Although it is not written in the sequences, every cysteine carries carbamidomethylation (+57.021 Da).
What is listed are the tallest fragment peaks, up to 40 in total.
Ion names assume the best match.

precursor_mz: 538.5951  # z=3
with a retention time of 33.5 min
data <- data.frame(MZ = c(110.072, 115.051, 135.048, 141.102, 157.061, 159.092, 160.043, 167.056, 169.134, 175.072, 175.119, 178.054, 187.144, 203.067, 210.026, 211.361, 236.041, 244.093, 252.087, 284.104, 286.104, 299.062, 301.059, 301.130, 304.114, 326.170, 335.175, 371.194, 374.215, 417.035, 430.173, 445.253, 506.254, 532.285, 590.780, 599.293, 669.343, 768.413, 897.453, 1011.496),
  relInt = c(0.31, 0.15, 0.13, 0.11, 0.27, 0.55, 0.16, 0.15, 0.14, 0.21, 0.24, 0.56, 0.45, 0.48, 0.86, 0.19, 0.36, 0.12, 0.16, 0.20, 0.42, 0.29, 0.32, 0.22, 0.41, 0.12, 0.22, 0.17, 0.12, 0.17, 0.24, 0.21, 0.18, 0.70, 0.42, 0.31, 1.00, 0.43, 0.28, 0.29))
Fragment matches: 175.119 -> y_1, 374.215 -> y_4, 445.253 -> y_5, 532.285 -> y_6, 669.343 -> y_7, 335.175 -> y_7 2+, 768.413 -> y_8, 897.453 -> y_9, 1011.496 -> y_10, 506.254 -> y_10 2+, 599.293 -> y_11 2+, 203.067 -> b_2, 304.114 -> b_3, 326.170 -> y_7-H2O 2+, 590.780 -> y_11-NH3 2+, 286.104 -> b_3-H2O, 175.072 -> a_2, 244.093 -> internal NE, 301.130 -> internal WN, 430.173 -> internal WNE, 110.072 -> Imm-H, 159.092 -> Imm-W
Call: SDTIWNEVHSAGAAR 99%
PTMs: none
Chemical formula: C68H104N22O24
Monoisotopic mass: 1612.7594 Da
Error: +2.5 ppm
Matched intensity: 61%
Cleavages seen: 11 of 14
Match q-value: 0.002
Taxon: Homo sapiens
Order not shown by the fragments: S1-D2, G12-A14

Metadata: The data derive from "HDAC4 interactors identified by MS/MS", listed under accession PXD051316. This sample is of Homo sapiens origin. Digestion: trypsin. Fragmentation technique: HCD.